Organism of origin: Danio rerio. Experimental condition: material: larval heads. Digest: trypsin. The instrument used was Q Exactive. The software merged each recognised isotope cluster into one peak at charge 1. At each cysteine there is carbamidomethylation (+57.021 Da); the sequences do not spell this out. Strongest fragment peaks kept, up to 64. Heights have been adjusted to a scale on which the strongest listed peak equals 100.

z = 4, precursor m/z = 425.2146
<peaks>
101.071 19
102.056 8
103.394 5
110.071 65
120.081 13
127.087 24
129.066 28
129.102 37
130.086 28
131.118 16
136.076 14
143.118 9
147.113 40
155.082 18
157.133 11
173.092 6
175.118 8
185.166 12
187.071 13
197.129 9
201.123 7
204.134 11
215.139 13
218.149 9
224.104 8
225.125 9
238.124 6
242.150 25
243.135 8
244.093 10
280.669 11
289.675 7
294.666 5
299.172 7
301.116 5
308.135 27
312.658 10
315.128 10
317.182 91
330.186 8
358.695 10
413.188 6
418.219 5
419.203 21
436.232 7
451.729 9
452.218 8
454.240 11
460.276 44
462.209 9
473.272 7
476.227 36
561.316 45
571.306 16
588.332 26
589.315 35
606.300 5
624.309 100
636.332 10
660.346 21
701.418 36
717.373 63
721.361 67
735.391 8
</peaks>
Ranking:
#1 QGLHGLAGADGPP[+15.9949]GHP[+15.9949]GK, toss-up, 40%
Fragment annotation: a1+ (101.071) | Imm-H (110.071) | internal GP-CO (127.087) | internal AG (129.066) | y1-H2O+ (129.102) | y1-NH3+ (130.086) | y1+ (147.113) | internal GP (155.082) | internal AD (187.071) | y2+ (204.134) | b5-H2O++ (238.124) | internal GLA (242.150) | internal GAD (244.093) | b6-H2O++ (294.666) | b3+ (299.172) | internal GADG (301.116) | internal P[+15.9949]GH (308.135) | y6++ (312.658) | internal AGAD (315.128) | y3+ (317.182) | b7-H2O++ (330.186) | b8-H2O++ (358.695) | b4-H2O+ (418.219) | b4-NH3+ (419.203) | b4+ (436.232) | b10-H2O++ (451.729) | b10-NH3++ (452.218) | y4+ (454.240) | b5-NH3+ (476.227) | y6+ (624.309) | b7-NH3+ (660.346) | b8-NH3+ (717.373) | y7+ (721.361)